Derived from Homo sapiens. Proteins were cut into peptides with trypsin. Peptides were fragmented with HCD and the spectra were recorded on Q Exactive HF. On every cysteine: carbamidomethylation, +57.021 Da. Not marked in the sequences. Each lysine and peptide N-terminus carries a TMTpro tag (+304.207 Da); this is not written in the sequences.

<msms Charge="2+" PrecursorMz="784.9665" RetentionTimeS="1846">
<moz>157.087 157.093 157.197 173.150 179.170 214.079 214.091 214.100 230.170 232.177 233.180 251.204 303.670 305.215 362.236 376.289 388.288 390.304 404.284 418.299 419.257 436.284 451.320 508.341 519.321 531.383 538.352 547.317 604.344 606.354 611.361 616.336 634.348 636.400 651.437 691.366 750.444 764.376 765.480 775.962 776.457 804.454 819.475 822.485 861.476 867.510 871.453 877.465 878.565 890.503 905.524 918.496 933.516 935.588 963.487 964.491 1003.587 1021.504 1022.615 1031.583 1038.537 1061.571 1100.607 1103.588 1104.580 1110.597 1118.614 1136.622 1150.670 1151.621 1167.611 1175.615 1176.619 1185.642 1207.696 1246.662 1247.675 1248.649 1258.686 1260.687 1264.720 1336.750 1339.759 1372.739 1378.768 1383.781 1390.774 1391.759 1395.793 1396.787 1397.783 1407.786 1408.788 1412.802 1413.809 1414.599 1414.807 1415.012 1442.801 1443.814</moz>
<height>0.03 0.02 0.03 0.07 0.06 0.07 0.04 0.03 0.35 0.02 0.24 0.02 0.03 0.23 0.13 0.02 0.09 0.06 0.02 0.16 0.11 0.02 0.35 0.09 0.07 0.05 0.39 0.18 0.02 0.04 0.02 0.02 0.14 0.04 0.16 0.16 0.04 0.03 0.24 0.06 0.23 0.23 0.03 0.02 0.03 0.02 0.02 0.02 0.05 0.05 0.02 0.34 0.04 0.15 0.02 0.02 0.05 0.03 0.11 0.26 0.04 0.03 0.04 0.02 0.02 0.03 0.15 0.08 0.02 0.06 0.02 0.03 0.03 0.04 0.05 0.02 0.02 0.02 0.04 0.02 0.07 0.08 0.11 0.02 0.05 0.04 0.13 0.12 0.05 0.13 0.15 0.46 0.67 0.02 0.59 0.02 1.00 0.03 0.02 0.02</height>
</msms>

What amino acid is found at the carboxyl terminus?
Lysine, K.

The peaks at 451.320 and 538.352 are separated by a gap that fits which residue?
Observed difference: 87.032. Matching residue: serine (S). Residue mass: 87.032.

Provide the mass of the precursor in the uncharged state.
A neutral mass of 1567.918 Da follows from (m/z − 1.00728) × 2.

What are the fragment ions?
451.320 is y1; 538.352 is y2; 651.437 is y3; 765.480 is y4; 878.565 is y5; 935.588 is y6; 1022.615 is y7; 1150.670 is y8; 1207.696 is y9; 362.236 is b1; 419.257 is b2; 547.317 is b3; 634.348 is b4; 691.366 is b5; 804.454 is b6; 918.496 is b7; 1031.583 is b8; 1118.614 is b9; 616.336 is b4-H2O; 1100.607 is b9-H2O; 519.321 is a3; 606.354 is a4; 890.503 is a7; 1003.587 is a8; 775.962 is precursor-H2O++; 776.457 is precursor-NH3++; 305.215 is intact tag

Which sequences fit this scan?
1. GGQSGLNLSK (confidence 0.99)

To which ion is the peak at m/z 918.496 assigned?
That's b7 at m/z 918.496, in other words the first 7 residues (GGQSGLN), charge 1+.

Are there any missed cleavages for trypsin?
None present.